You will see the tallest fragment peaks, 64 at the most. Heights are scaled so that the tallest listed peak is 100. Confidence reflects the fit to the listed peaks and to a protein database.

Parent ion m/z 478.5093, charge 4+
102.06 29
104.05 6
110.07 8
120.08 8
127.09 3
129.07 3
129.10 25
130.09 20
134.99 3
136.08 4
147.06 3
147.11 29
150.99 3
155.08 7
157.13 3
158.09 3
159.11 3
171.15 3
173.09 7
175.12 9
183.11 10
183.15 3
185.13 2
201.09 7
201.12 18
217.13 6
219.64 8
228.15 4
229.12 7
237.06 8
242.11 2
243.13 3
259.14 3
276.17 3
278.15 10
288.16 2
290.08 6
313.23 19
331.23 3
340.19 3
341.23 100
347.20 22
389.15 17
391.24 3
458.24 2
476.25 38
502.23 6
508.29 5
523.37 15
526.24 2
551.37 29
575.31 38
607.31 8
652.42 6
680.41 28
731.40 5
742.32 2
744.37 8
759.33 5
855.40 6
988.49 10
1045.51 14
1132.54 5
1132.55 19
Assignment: RAIPLEVSGPFHSELMK
Probability correct: 0.99
Formula: C86H139N23O24S | Precursor error: -0.2 ppm | Bonds covered: 13 of 16 | Protein match: Malonyl CoA-acyl carrier protein transacylase (fabD, P71019) | Residues: 190-206 | Organism: Bacillus subtilis | Stretches of unproven order: R1-A2, P10-F11, S13-E14
Interpreted peaks:
102.06 E immonium
104.05 M immonium
110.07 H immonium
120.08 F immonium
127.09 GP-CO internal
129.10 y1-H2O
130.09 y1-NH3
147.11 y1
155.08 GP internal
157.13 AI-CO internal
185.13 AI internal
201.12 EV-CO internal
219.64 b4^2
228.15 b2
229.12 EV internal
242.11 SGP internal
243.13 LE internal
278.15 y2
313.23 a3
340.19 PLE internal
341.23 b3
391.24 y3
523.37 a5
551.37 b5
607.31 y5
652.42 a6
680.41 b6
744.37 y6
988.49 y8
1045.51 y9
1132.55 y10

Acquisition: The specimen is from Bacillus subtilis subsp. subtilis str. 168. Proteins were cut into peptides with trypsin. Spectra were acquired on Q Exactive.